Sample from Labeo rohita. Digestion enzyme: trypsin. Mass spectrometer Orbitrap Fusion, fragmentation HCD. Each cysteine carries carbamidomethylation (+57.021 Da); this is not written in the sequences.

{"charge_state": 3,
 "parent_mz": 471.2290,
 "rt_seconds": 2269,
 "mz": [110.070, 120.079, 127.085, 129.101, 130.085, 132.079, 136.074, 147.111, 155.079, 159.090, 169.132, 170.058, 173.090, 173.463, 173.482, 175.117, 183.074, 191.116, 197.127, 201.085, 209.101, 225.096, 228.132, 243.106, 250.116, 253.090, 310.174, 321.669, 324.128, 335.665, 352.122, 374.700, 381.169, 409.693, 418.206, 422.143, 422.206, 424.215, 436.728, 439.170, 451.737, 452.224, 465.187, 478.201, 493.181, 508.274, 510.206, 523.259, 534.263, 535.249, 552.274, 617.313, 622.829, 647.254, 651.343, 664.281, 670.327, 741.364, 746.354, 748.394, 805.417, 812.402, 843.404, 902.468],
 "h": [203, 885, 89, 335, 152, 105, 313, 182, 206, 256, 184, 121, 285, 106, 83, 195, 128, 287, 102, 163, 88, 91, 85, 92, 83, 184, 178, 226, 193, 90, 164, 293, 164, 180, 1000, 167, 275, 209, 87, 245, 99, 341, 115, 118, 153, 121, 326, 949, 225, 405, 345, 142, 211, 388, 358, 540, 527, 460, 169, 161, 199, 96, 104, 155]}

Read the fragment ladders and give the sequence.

The precursor has m/z 471.2290 and charge 3+, which gives a neutral mass of 1410.665 Da.

The y-ion series, read from the C-terminus, with a start of 19.018 (water plus a proton):
y1 147.111: +128.093 = K
y2 310.174: +163.063 = Y
y3 424.215: +114.041 = N
y4 552.274: +128.059 = Q
y5 651.343: +99.069 = V
y6 748.394: +97.051 = P
y7 805.417: +57.023 = G
y8 902.468: +97.051 = P
From the final y ion to the whole peptide (MH+): 509.20 = residues not identified by this step

The b series goes from the N-terminus, and its starting value is a proton (1.007):
b? 439.170: +438.163 = residues not identified by this step
b? 510.206: +71.036 = A
b? 664.281: +154.075 = tentatively G + P, order unknown

So far the sequence reads {438.163}APGPVQNYK, with masses in place of the unread parts.

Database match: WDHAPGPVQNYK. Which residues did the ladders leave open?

438.163 Da is WDH, whose residues add up to 438.165.
Whole peptide: calculated 1410.668 Da, measured 1410.665.

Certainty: almost certain
Fragment assignments: imm. H (110.07), y(1)-H2O (129.10), y(1)-NH3 (130.09), imm. Y (136.07), y(1) (147.11), imm. W (159.09), y(2) (310.17), int DHA (324.13), y(6)++ (374.70), b(7)++ (381.17), y(3) (424.22), b(3) (439.17), y(8)++ (451.74), b(4) (510.21), y(4)-H2O (534.26), y(4)-NH3 (535.25), y(4) (552.27), y(5) (651.34), b(6) (664.28), y(6) (748.39), y(7) (805.42), y(8) (902.47)